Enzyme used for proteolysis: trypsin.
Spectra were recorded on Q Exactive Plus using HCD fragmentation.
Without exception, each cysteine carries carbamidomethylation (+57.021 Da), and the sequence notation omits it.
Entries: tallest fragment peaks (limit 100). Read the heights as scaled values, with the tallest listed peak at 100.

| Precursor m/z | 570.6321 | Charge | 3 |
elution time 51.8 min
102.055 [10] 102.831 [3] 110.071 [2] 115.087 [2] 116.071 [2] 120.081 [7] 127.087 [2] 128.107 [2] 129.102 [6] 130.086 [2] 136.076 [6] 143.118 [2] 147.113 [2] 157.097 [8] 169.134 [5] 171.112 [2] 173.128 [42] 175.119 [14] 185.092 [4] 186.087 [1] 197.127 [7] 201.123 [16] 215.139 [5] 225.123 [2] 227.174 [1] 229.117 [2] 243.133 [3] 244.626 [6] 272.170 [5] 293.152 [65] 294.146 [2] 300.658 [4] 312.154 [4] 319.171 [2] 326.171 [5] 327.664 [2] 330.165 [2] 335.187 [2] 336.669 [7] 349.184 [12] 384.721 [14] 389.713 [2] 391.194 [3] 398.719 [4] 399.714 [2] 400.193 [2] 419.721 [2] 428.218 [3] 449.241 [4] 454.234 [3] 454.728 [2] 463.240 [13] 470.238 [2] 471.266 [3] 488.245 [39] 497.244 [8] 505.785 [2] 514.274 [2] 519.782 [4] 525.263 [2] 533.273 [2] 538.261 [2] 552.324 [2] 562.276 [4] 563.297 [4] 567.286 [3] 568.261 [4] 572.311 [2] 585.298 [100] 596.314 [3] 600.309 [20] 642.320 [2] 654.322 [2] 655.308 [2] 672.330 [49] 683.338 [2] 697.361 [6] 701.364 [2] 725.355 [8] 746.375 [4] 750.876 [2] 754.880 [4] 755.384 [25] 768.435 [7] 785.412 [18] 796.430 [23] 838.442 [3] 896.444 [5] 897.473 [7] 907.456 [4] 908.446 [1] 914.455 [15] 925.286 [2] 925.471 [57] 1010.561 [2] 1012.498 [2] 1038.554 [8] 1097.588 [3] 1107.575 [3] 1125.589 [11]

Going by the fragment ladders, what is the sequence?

The precursor at m/z 570.6321 with charge 3+ has a neutral mass of 1708.874 Da.

y-ion ladder, read starting at the C-terminus, from H2O plus a proton (19.018):
y1 175.119: +156.101 = R
y3 391.194: +216.075 = tentatively D + T, or E + S, order unknown
y4 488.245: +97.051 = P
y5 585.298: +97.053 = P
y6 672.330: +87.032 = S
y7 785.412: +113.082 = L/I
y8 914.455: +129.043 = E
Subtracting the last y ion from MH+: 795.43 = a gap that this step does not resolve

Reading the b ions from the N-terminus, with a proton (1.007) as the start:
b2 201.123: +200.116 = tentatively L/I + S, or T + V, order unknown
b4 471.266: +270.143 = tentatively N + R, order unknown
b5 600.309: +129.043 = E
b6 697.361: +97.052 = P
b7 796.430: +99.069 = V
b8 925.471: +129.041 = E
b9 1038.554: +113.083 = L/I
b10 1125.589: +87.035 = S

Combined: {200.116}{270.143}EPVELSPP{216.075}R. These steps give only the mass of each gap. Read L as L or I.

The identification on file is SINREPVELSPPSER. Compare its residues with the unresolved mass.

SI accounts for the 200.116 gap (calc. 200.116).
NR accounts for the 270.143 gap (calc. 270.144).
SE accounts for the 216.075 gap (calc. 216.075).
Calculated mass 1708.874 Da; observed 1708.874 Da.

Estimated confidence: 99%
What each peak is:
  585.298 y5
  293.152 y5^2
  925.471 b8
  672.330 y6
  173.128 a2
  488.245 y4
  755.384 y13^2
  796.430 b7
  600.309 b5
  785.412 y7
  201.123 b2
  914.455 y8
  175.119 y1
  463.240 b8^2
  349.184 b6^2
  1125.589 b10
  102.055 imm E
  157.097 int. SP-CO
  1038.554 b9
  497.244 int. NREP
  768.435 a7
  197.127 int. PV
  336.669 y6^2
  897.473 a8
  697.361 b6
  244.626 y4^2
  169.134 int. PV-CO
  896.444 y8-H2O
  326.171 int. EPV
  215.139 int. EL-CO
  398.719 b7^2
  312.154 int. ELS-H2O
  563.297 b10^2
  300.658 b5^2
  185.092 int. SP
  519.782 b9^2
  907.456 b8-H2O
  746.375 y13-H2O^2
  243.133 int. EL
  1097.588 a10
  471.266 b4
  567.286 y5-H2O
  1107.575 b10-H2O
  391.194 y3
  389.713 b7-H2O^2
  572.311 a5
  225.123 int. EL-H2O
  330.165 int. ELS
  400.193 int. NRE
  655.308 y6-NH3
  327.664 y6-H2O^2
  229.117 int. VE
  454.728 b8-NH3^2
  1010.561 a9
  654.322 y6-H2O
  470.238 y4-H2O
  908.446 b8-NH3